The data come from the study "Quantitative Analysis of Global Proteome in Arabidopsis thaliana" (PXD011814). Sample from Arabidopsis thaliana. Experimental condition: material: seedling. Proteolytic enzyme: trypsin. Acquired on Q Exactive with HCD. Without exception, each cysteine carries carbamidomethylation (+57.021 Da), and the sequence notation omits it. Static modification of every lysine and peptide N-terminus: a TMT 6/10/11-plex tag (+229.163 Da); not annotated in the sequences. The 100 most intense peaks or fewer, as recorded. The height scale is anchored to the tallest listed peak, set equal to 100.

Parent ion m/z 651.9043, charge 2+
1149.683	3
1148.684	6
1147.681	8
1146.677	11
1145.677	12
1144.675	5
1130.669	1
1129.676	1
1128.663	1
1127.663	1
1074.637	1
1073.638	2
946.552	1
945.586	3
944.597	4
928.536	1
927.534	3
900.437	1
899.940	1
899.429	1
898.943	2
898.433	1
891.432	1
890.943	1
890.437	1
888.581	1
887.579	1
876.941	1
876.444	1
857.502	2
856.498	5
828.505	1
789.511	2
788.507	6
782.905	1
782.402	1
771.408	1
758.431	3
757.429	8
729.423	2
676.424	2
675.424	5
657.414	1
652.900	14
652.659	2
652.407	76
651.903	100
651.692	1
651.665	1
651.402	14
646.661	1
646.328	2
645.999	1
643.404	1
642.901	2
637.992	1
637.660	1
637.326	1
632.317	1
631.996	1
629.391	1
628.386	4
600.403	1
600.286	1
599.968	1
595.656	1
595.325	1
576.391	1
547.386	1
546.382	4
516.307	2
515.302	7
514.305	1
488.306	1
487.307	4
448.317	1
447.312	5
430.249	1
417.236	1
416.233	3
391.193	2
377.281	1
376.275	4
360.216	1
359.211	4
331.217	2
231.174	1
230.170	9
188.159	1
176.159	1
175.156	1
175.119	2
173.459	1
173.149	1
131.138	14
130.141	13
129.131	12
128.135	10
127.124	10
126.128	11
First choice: EGVIEVAK, probability 99%
Modifications: only the fixed ones
Calculated mass: 1301.7960 Da
Share of listed intensity explained: 74%
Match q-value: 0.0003
Source protein: Proteasome subunit alpha type-3 (PAG1, O23715)
Taxon: Arabidopsis thaliana
Order taken from the database: none
Ion assignments:
376.275: y1
447.312: y2
546.382: y3
675.424: y4
788.507: y5
887.579: y6
944.597: y7
359.211: b1
416.233: b2
515.302: b3
628.386: b4
757.429: b5
856.498: b6
927.534: b7
657.414: y4-H2O
331.217: a1
487.307: a3
828.505: a6
642.901: precursor-H2O++
651.903: precursor++
230.170: cleaved tag
126.128: reporter
127.124: reporter
128.135: reporter
129.131: reporter
130.141: reporter
131.138: reporter
231.174: cleaved tag 13C
360.216: b1 13C
377.281: y1 13C
417.236: b2 13C
448.317: y2 13C
488.306: a3 13C
516.307: b3 13C
547.386: y3 13C
629.391: b4 13C
643.404: precursor-H2O++ 13C
652.407: precursor++ 13C
676.424: y4 13C
758.431: b5 13C
789.511: y5 13C
857.502: b6 13C
888.581: y6 13C
928.536: b7 13C